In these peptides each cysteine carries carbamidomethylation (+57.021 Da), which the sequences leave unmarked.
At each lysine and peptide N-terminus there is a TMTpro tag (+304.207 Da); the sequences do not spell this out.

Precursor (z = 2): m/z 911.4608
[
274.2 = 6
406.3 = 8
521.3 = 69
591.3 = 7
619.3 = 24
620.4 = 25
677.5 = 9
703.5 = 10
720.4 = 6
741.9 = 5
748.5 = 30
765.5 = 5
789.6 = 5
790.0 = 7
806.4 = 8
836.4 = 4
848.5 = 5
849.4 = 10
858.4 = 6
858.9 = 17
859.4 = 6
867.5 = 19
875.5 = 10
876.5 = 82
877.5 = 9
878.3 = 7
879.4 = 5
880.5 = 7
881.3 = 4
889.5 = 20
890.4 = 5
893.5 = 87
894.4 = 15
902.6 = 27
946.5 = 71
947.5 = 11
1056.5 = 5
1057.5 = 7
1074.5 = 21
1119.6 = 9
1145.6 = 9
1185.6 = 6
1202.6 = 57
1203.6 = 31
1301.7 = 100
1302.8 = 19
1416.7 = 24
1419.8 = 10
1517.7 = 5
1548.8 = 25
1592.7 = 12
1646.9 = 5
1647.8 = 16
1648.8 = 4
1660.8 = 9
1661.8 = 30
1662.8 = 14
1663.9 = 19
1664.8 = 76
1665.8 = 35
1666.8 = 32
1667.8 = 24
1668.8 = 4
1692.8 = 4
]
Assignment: TDVGAQPTESEEVR
P(correct): 0.99
Alternative assignments: nothing close
Calculated monoisotopic mass: 1820.9077 Da | Precursor mass error: -0.3 ppm | Share of listed intensity explained: 55% | Cleavages seen: 11 of 13 | Protein: 2-hydroxyhepta-2,4-diene-1,7-dioate isomerase (KY5_2588c, A0A291Q7V5)
Ion assignments: y12+ = 1301.7, b6+ = 876.5, y8+ = 946.5, b2+ = 521.3, y11+ = 1202.6, b5+ or y6+ = 748.5, prec-H2O++ = 902.6, b3+ = 620.4, b12+ = 1548.8, y5+ = 619.3, y13+ = 1416.7, y9+ = 1074.5, y12+ 13C = 1302.8, b13+ = 1647.8, y8+ 13C = 947.5, b11+ = 1419.8, y7+ = 849.4, b6+ 13C = 877.5, b4+ = 677.5, y10+ = 1145.6, b1+ = 406.3, y9-NH3+ = 1057.5, a5+ = 720.4, y2+ = 274.2, b6-NH3+ = 859.4, b6-H2O+ = 858.4, y9-H2O+ = 1056.5, a6+ = 848.5, b13+ 13C = 1648.8

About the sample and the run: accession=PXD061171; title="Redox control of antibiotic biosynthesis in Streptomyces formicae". Biological source: Streptomyces formicae. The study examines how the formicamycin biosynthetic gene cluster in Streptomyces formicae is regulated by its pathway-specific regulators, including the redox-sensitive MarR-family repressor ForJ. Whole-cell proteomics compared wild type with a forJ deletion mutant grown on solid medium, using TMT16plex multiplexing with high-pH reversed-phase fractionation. Sample conditions: material: whole-cell biomass; medium: SFM agar; time: 5 days growth. Digestion: trypsin. Fragmentation by CID; spectra measured on Orbitrap Eclipse. Fragment tolerance: 0.5 m/z.